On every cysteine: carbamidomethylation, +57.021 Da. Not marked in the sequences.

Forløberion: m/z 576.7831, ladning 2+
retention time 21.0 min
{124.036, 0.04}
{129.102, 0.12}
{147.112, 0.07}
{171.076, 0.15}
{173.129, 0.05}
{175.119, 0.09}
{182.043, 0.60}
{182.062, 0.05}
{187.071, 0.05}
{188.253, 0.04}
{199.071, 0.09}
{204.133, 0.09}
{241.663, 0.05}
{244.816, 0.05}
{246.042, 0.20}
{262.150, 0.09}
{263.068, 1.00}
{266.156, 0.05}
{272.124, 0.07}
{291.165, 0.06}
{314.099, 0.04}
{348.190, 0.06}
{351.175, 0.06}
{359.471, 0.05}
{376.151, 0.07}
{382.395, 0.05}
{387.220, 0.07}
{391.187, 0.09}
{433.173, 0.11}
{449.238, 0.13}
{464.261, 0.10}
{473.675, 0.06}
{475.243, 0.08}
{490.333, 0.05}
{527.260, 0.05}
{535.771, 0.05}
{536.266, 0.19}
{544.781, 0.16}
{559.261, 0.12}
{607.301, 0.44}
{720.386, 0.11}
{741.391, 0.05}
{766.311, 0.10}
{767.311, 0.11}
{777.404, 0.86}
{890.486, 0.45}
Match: DM[Oxidation]IGIASTGSGK
Confidence: 99%
Mods: oxidation on M2
Formula: C46H81N13O19S
Monoisotopic mass: 1151.5492 Da
Matched intensity: 60%
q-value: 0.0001
Source protein: RNA helicase (sacy-1, Q9N5K1)
Residues whose order the peaks leave open: D1-M2
Fragment ions: 147.112 y1 +K, 204.133 y2 +G, 291.165 y3 +S, 348.190 y4 +G, 449.238 y5 +T, 536.266 y6 +S, 607.301 y7 +A, 720.386 y8 +I, 777.404 y9 +G, 890.486 y10 +I, 263.068 b2 +DM[Oxidation], 376.151 b3 +I, 433.173 b4 +G, 129.102 y1-H2O, 199.071 b2-CH4SO, 544.781 precursor-CH4SO(2+)

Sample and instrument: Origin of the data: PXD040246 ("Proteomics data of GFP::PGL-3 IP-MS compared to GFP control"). Sample origin: Caenorhabditis elegans. Conditions of this sample: material: embryos; treatment: heat stress (26 °C); extract: GFP-Trap immunoprecipitation. Proteins were cut into peptides with trypsin. Mass spectrometer Orbitrap Exploris 480, fragmentation HCD.